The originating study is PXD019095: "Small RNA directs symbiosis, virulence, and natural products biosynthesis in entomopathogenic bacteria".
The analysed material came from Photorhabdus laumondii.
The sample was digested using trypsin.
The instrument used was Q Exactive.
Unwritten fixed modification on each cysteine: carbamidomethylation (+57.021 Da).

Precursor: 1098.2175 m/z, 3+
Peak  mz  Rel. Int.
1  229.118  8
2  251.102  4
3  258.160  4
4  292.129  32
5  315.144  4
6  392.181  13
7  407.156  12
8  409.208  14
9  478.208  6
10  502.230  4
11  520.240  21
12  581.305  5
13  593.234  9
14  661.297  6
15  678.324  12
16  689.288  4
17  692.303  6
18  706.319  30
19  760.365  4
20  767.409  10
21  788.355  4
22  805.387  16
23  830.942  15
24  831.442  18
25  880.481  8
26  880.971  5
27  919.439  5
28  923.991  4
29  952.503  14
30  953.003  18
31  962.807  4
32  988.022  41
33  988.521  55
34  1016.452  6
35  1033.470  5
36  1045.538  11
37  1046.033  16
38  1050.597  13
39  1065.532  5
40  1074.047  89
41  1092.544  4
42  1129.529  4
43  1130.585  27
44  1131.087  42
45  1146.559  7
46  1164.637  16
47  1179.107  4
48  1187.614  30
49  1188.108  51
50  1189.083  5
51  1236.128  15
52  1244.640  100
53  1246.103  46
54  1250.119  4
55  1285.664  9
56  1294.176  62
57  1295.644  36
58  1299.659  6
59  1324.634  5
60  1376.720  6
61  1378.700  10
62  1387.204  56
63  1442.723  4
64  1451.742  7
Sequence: LDYQWVNNIGDAGSVGARPDNGLLSVGVSYR
Estimated confidence: 0.99
Could also be: none
PTMs: none
Calculated mass: 3291.6273 Da
Bond coverage: 19 of 30
Protein's organism: Photorhabdus laumondii
Peak labels: 229.12 b2; 251.10 int(SY); 292.13 int(YQ); 315.14 int(QW); 392.18 b3; 407.16 int(DYQ); 478.21 int(YQW); 502.23 b4-H2O; 520.24 b4; 581.31 y5; 593.23 int(DYQW); 678.32 a5; 689.29 b5-NH3; 706.32 b5; 767.41 y7; 788.36 b6-NH3; 805.39 b6; 830.94 y16^2; 831.44 y16^2 M+1; 880.48 y8; 919.44 b7; 923.99 y18^2; 952.50 y19^2; 953.00 y19^2 M+1; 988.02 y20^2; 988.52 y20^2 M+1; 1016.45 b8-NH3; 1033.47 b8; 1045.54 y21^2; 1046.03 y21^2 M+1; 1050.60 y10; 1065.53 y22-NH3^2; 1074.05 y22^2; 1092.54 precursor-NH3^3; 1129.53 b9-NH3; 1130.59 y23^2; 1131.09 y23^2 M+1; 1146.56 b9; 1164.64 y11; 1179.11 y24-NH3^2; 1187.61 y24^2; 1188.11 y24^2 M+1; 1236.13 y25-NH3^2; 1244.64 y25^2; 1285.66 y26-NH3^2; 1294.18 y26^2; 1376.72 y13; 1378.70 y27-NH3^2; 1387.20 y27^2; 1442.72 y28-NH3^2